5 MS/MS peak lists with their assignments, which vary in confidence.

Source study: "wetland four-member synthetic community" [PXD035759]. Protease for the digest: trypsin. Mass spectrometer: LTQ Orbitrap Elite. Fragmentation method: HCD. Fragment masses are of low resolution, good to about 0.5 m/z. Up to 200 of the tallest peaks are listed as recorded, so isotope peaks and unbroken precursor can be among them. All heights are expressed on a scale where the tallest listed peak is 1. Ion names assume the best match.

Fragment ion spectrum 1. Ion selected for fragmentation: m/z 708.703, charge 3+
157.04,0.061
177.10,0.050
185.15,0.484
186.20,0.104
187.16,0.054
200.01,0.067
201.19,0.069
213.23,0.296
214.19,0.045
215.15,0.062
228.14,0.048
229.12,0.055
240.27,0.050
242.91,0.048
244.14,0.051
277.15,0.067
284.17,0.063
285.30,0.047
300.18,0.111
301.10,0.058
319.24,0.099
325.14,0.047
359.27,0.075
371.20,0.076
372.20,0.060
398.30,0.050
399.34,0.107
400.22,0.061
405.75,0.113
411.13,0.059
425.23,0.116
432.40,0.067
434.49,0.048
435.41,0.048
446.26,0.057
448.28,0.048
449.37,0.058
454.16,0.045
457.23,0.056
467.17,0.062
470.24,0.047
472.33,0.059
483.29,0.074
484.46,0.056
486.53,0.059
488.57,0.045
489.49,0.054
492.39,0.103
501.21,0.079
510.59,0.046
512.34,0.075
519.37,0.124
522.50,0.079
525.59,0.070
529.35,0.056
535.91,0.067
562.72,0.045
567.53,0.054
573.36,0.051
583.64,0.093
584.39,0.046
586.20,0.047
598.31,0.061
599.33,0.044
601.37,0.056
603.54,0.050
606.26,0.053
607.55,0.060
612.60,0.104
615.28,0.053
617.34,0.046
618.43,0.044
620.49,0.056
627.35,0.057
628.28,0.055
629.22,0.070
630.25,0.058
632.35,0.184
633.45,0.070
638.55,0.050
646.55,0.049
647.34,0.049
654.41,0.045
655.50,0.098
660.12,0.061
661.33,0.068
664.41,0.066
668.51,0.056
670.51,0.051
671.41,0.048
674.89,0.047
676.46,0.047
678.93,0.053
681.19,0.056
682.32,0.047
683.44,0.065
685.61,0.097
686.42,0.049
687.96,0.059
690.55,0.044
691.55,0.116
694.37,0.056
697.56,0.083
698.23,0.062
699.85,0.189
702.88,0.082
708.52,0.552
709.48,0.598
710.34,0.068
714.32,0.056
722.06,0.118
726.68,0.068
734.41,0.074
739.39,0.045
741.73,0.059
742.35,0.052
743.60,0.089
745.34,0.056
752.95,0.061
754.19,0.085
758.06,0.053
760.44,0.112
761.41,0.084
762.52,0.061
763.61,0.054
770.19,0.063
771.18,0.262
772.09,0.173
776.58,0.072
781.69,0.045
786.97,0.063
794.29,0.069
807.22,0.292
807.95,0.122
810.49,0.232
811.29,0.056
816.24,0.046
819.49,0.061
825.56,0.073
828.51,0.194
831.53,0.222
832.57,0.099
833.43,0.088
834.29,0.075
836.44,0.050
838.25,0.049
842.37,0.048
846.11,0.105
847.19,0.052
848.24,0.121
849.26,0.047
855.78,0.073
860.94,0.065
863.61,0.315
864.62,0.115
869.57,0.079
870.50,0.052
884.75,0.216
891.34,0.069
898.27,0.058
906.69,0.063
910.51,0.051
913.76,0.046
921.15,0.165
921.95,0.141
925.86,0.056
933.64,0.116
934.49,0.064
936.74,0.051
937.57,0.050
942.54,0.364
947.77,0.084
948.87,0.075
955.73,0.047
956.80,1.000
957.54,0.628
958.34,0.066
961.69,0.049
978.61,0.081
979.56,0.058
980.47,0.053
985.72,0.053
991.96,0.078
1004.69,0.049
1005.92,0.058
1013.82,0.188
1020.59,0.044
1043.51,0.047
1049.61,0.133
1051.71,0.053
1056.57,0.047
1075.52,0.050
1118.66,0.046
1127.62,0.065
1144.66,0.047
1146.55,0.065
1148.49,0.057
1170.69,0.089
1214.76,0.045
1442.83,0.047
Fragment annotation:
319.24,y3
448.28,y4
519.37,y5
632.35,y6
760.44,y7
831.53,y8
978.61,y9
1049.61,y10
1442.83,y14
722.06,y14 2+
807.22,y16 2+
863.61,y17 2+
921.15,y18 2+
956.80,y19 2+
213.23,b2
284.17,b3
399.34,b4
512.34,b5
933.64,b9
1075.52,b11
1146.55,b12
947.77,y19-H2O 2+
185.15,a2
702.88,p-H2O 3+
633.45,y6 iso1
832.57,y8 iso1
934.49,b9 iso1
979.56,y9 iso1
Ranking:
* VLADLAVNDAAAFAQLAETAK plus a sodium ion in place of a proton (+21.982 Da), site not determined 0.90

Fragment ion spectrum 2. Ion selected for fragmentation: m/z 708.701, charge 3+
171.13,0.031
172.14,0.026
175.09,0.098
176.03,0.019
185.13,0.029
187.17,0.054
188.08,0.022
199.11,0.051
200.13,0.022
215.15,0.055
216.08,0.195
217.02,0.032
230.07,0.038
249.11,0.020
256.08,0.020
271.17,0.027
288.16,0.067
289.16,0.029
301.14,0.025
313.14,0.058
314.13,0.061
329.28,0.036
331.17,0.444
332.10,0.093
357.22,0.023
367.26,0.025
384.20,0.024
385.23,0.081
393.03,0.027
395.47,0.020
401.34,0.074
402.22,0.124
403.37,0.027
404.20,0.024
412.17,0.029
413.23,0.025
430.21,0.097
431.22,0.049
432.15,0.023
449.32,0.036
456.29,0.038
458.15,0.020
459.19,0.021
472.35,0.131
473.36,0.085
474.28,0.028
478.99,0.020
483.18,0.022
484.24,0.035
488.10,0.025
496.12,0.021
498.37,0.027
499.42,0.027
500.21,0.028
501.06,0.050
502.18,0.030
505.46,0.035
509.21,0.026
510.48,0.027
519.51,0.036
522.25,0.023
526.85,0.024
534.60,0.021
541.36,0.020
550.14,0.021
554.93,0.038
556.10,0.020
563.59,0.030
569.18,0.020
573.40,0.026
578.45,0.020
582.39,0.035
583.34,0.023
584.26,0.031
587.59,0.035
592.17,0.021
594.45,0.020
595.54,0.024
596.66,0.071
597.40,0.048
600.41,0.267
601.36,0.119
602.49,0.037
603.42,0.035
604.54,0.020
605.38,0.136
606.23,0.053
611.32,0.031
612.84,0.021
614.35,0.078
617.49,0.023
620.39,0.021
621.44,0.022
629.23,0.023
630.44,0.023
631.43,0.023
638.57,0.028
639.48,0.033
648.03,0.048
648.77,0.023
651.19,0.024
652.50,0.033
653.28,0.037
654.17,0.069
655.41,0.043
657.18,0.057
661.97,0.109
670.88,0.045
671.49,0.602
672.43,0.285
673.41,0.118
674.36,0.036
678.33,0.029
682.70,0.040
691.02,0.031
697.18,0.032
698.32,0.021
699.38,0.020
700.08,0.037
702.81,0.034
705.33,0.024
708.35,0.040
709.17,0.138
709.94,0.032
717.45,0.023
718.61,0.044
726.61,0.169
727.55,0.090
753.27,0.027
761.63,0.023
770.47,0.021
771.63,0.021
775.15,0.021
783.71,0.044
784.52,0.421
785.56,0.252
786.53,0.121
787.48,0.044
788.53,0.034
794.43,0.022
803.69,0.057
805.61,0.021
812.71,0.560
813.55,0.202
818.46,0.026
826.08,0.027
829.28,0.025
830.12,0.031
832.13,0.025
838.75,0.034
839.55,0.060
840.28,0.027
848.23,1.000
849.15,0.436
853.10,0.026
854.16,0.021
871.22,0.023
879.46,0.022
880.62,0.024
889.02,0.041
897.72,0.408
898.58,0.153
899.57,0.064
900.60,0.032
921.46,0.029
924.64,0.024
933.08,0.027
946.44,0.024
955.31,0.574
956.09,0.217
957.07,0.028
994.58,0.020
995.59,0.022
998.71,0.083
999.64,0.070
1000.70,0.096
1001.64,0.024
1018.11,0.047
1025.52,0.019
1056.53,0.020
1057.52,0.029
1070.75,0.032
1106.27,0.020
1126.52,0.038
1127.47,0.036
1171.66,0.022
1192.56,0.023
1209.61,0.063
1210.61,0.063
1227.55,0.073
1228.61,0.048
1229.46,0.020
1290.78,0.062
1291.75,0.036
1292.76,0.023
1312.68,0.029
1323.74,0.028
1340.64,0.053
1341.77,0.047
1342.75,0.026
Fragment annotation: nothing assigned
Ranking: none found

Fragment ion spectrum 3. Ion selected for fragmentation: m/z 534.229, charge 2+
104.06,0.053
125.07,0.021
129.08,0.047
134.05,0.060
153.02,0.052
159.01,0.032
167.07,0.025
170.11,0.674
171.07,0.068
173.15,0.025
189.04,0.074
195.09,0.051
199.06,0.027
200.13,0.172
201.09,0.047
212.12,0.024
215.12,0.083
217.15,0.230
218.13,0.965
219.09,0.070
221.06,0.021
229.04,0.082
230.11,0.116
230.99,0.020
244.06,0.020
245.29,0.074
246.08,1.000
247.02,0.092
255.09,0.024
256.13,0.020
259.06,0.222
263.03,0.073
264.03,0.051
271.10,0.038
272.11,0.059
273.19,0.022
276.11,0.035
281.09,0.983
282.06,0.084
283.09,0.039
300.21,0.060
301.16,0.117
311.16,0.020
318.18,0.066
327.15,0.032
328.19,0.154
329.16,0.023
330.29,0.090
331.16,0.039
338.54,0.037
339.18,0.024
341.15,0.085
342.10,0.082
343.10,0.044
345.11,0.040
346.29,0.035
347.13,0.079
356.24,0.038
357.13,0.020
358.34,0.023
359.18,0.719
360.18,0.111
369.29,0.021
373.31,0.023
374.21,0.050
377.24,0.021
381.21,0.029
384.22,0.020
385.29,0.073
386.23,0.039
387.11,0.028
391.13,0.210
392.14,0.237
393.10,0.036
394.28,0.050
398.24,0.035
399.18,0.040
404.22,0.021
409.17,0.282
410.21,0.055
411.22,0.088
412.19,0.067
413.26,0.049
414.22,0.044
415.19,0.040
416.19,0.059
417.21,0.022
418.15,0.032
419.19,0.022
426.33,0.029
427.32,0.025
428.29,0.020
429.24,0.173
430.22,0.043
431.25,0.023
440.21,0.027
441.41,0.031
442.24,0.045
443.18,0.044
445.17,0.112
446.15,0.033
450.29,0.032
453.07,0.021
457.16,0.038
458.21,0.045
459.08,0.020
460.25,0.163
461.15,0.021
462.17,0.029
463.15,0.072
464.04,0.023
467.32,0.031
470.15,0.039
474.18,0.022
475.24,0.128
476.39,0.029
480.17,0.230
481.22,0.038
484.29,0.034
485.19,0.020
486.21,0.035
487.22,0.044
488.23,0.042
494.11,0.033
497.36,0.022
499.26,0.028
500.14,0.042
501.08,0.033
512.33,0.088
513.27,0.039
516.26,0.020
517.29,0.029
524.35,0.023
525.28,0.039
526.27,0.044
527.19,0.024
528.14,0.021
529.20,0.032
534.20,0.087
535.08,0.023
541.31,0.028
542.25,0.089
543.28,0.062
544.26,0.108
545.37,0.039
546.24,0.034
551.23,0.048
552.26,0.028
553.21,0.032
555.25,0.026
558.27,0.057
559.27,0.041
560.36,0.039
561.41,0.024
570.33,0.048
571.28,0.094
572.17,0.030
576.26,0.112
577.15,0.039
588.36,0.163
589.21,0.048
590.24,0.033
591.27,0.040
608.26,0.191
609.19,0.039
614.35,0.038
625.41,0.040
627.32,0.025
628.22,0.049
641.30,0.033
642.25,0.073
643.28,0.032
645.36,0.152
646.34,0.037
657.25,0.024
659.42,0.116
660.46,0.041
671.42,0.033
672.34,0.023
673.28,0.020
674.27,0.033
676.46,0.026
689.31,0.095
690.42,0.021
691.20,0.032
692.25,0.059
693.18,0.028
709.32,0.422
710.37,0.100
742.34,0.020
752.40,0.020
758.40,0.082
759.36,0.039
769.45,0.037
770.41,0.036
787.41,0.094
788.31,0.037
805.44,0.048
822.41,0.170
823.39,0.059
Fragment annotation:
134.05,y1
281.09,y2
409.17,y3
480.17,y4
551.23,y5
608.26,y6
709.32,y7
822.41,y8
246.08,b2
359.18,b3
460.25,b4
517.29,b5
588.36,b6
659.42,b7
787.41,b8
391.13,y3-H2O
392.14,y3-NH3
229.04,b2-NH3
341.15,b3-H2O
442.24,b4-H2O
499.26,b5-H2O
570.33,b6-H2O
571.28,b6-NH3
218.13,a2
104.06,immonium M
360.18,b3 iso1
393.10,y3-NH3 iso1
410.21,y3 iso1
461.15,b4 iso1
481.22,y4 iso1
572.17,b6-NH3 iso1
589.21,b6 iso1
609.19,y6 iso1
660.46,b7 iso1
710.37,y7 iso1
788.31,b8 iso1
823.39,y8 iso1
Ranking:
* NMITGAAQM[+15.9949]D 0.99
Modifications: oxidation on M9
Intensity explained: 46%
Stretches of unproven order: N1-M2

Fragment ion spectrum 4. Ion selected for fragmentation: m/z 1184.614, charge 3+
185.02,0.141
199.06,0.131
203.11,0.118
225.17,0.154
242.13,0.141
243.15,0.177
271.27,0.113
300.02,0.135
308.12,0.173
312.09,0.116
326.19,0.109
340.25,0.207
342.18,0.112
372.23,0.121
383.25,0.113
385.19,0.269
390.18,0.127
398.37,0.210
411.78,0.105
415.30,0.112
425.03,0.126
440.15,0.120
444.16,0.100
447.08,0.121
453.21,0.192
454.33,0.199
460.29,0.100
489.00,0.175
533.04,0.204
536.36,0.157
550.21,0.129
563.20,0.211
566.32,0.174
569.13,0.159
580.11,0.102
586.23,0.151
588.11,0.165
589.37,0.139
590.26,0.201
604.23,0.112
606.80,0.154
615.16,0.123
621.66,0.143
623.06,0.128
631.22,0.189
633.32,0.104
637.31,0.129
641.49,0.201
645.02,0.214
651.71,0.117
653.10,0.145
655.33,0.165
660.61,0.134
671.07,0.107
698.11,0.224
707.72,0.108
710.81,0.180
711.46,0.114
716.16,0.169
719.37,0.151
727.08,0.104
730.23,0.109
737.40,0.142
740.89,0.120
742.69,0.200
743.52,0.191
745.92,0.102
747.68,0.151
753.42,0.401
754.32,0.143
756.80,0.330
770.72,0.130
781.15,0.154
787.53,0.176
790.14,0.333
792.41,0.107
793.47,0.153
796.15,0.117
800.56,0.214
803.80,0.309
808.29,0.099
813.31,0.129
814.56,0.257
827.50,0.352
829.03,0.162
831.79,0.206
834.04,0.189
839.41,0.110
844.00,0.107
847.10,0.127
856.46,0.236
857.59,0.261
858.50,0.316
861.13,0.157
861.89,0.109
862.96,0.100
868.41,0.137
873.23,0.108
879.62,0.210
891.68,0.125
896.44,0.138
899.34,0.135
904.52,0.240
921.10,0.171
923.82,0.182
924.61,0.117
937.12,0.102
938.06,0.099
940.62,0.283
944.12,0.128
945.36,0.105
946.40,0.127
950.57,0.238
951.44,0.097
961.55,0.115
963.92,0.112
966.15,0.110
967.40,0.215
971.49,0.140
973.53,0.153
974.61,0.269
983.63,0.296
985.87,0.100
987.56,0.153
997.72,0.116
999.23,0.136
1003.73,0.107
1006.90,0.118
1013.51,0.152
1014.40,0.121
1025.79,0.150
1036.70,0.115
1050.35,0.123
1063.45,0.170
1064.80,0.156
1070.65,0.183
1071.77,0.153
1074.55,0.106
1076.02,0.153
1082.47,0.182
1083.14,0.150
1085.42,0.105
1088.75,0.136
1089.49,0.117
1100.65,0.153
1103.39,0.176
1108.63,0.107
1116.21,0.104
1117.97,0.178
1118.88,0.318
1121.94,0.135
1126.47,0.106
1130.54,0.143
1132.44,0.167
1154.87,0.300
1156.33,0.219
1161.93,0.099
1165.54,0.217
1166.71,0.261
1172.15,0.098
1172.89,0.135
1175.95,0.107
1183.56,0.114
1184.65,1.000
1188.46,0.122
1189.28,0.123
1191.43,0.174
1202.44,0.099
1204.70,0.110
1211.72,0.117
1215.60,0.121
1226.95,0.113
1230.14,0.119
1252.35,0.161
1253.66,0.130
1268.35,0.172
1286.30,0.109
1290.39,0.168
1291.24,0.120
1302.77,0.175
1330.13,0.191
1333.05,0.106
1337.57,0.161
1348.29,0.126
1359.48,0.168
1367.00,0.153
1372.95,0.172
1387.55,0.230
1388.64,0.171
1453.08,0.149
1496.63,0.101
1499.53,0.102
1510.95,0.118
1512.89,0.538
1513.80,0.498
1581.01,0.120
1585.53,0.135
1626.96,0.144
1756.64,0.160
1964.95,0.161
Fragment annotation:
390.18,y4
787.53,y9
858.50,y10
987.56,y11
1100.65,y12
1512.89,y16
1964.95,y20
1082.47,y22 2+
856.46,b8
1074.55,b10
637.31,b12 2+
1387.55,b13
793.47,b15 2+
1132.44,b21 2+
1581.01,b31 2+
839.41,b8-NH3
372.23,b7 2+ or y4-H2O
1388.64,b13 iso1
1513.80,y16 iso1
Ranking:
* SMAKDPIIFAQANPTPEILPEDALEAGAAVVGTGR with an M+2 precursor 0.90
Modifications: none
Intensity explained: 12%
Stretches of unproven order: S1-I8, F9-A10, Q11-A12, P14-T15, P16-L19, P20-E21, D22-A23, G27-V31, G32-R35

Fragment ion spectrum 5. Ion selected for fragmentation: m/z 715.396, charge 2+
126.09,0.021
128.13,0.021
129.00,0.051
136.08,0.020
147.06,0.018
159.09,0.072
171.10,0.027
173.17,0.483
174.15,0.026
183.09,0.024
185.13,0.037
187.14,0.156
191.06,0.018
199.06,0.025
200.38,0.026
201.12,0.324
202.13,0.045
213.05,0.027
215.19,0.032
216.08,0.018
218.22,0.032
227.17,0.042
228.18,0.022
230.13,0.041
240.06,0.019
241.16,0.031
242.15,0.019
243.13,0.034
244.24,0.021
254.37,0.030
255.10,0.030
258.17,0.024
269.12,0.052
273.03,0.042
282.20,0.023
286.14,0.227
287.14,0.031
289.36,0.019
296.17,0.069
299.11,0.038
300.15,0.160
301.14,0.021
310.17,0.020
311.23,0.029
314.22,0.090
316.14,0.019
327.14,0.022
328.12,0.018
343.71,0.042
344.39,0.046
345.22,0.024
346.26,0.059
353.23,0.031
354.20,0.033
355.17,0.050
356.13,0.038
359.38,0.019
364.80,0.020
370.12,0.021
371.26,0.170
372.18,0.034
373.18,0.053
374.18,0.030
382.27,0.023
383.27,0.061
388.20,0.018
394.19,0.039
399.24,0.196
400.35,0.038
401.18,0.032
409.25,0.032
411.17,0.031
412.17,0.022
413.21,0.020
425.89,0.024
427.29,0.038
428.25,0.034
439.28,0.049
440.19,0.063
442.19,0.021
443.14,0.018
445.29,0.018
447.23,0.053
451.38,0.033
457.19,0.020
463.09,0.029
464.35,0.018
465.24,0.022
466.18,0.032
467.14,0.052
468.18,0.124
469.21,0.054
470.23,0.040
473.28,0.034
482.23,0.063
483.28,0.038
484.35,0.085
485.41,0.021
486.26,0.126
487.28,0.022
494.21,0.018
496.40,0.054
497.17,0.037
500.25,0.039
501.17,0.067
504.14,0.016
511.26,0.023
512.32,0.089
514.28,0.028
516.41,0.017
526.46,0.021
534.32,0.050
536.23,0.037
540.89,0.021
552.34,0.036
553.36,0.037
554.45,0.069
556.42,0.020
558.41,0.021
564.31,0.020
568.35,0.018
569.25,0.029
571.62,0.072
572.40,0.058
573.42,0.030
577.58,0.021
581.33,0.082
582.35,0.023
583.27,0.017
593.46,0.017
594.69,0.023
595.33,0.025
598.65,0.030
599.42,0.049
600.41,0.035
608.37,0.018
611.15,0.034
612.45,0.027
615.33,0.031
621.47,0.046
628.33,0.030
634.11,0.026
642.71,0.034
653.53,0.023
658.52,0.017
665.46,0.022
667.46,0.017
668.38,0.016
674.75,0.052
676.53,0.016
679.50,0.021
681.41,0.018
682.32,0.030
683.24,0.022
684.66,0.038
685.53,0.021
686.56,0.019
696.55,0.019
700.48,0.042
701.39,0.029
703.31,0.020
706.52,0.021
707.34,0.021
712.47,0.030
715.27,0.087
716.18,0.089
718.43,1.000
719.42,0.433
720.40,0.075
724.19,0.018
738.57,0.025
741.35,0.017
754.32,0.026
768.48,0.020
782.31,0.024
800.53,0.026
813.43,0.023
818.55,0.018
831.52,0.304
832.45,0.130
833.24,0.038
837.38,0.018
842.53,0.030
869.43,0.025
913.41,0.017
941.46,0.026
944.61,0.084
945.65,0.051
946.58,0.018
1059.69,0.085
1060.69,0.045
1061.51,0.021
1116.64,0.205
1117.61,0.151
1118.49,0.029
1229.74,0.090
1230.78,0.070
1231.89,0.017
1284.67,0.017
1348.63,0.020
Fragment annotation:
218.22,y2
346.26,y4
447.23,y5
534.32,y6
621.47,y7
718.43,y8
831.52,y9
944.61,y10
1059.69,y11
1116.64,y12
1229.74,y13
201.12,b2
314.22,b3
371.26,b4
486.26,b5
599.42,b6
712.47,b7
353.23,b4-H2O
468.18,b5-H2O
581.33,b6-H2O
173.17,a2
286.14,a3
372.18,b4 iso1
487.28,b5 iso1
719.42,y8 iso1
832.45,y9 iso1
945.65,y10 iso1
1060.69,y11 iso1
1117.61,y12 iso1
1230.78,y13 iso1
Ranking:
* SILGN[+0.9840]IIPSSTGAAK 0.99
Modifications: deamidation on N5
Intensity explained: 45%
Stretches of unproven order: S1-I2, G12-A13, A14-K15